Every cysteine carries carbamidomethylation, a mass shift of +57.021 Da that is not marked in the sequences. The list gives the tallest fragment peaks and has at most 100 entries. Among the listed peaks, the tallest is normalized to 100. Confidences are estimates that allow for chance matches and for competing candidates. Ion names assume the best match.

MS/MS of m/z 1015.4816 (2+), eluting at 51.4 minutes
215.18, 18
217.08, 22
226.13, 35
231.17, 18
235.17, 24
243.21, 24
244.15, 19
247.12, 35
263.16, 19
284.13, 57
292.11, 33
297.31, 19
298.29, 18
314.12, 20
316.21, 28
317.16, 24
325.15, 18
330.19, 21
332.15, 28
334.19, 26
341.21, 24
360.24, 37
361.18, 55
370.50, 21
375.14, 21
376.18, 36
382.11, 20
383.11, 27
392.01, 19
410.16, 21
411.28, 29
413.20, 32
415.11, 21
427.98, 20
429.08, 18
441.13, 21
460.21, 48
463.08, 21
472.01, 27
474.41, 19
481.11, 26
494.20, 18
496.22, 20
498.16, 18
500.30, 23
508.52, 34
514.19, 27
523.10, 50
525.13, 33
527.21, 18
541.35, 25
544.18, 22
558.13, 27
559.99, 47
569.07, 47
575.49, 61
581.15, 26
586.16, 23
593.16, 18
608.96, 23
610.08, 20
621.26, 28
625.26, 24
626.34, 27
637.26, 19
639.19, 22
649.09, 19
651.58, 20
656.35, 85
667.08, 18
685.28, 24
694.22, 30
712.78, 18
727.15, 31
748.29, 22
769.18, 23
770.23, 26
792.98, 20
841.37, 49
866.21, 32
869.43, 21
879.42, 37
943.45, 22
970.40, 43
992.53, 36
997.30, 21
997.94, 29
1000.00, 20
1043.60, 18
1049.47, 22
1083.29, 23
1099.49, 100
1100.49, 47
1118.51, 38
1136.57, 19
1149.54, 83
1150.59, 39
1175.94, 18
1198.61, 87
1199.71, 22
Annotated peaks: 1099.49 -> y9, 1198.61 -> y10, 656.35 -> y5, 361.18 -> y2, 841.37 -> y7, 460.21 -> y3, 1100.49 -> y9 M+1, 970.40 -> y8, 247.12 -> b2, 334.19 -> b3, 481.11 -> b4, 685.28 -> b6, 1199.71 -> y10 M+1, 463.08 -> b4-H2O
Call: VM[+15.9949]SM[+15.9949]GFFVEENAPVVWR, probability 0.99
Mods: oxidation on M2 and oxidation on M4
Calculated mass: 2028.9438 Da
Mass error: +2.4 ppm
Intensity explained: 23%
Bond coverage: 11 of 16
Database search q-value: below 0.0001
Protein: Iron-sulfur cluster carrier protein (salA, P50863)
Observed mass: 2028.949 Da

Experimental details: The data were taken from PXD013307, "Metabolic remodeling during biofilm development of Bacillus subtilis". Source organism: Bacillus subtilis subsp. subtilis NCIB 3610 = ATCC 6051 = DSM 10. Conditions of this sample: strain: NCIB 3610; material: pellicle biofilm cells; time: 28 h. Digest: trypsin. Fragmentation method: HCD. MS2 resolution: low (0.5 m/z tolerance).